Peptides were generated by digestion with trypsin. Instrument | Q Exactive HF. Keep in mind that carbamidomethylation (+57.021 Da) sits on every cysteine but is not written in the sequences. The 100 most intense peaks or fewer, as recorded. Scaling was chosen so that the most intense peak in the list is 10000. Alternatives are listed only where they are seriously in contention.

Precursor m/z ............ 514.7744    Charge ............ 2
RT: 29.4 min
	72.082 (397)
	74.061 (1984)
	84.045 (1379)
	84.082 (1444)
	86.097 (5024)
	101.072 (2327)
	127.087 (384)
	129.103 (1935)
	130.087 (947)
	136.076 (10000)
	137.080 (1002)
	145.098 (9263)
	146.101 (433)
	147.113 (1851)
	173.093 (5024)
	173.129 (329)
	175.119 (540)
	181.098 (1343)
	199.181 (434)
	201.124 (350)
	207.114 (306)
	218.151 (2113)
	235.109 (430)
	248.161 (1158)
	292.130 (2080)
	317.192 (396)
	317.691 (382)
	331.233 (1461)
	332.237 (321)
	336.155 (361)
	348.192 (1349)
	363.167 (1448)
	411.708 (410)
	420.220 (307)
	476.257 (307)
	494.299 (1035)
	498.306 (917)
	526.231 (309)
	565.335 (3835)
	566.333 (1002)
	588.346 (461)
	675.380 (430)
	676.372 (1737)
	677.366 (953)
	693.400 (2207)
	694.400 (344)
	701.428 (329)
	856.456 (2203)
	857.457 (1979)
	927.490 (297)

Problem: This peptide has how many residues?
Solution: Number of residues: 9.

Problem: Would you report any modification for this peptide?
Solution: None.

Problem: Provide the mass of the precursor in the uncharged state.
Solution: The calculation (m/z − 1.00728) × 2 returns 1027.534 Da.

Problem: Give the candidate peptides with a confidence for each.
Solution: TAYQAYLAK (confidence 99%)

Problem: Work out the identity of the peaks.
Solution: a1 (74.061), Q-NH3 immonium (84.045), K-NH3 immonium (84.082), L/I immonium (86.097), Q immonium (101.072), y1-H2O (129.103), y1-NH3 (130.087), Y immonium (136.076), Y immonium iso1 (137.080), a2 (145.098), a2 iso1 (146.101), y1 (147.113), b2 (173.093), y2-NH3 (201.124), internal-AY-CO (207.114), y2 (218.151), internal-AY (235.109), internal-YQ (292.130), y3 (331.233), y3 iso1 (332.237), b3 (336.155), internal-AYL (348.192), internal-AYQ (363.167), y7-NH3^2 (420.220), y4 (494.299), internal-YQAY (526.231), y5 (565.335), y5 iso1 (566.333), y6-NH3 (676.372), y6 (693.400), y6 iso1 (694.400), y7 (856.456), y7 iso1 (857.457), y8 (927.490)

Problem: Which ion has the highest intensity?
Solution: m/z 136.076 is assigned as Y immonium, that is, the immonium ion of tyrosine.

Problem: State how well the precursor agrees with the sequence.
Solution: The error is +0.4 ppm, given a calculated m/z of 514.7742.

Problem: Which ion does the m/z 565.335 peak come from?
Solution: m/z: 565.335 | Ion: y5 | Description: the last 5 residues (AYLAK), charge 1+

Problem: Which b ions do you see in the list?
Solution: b2 and b3.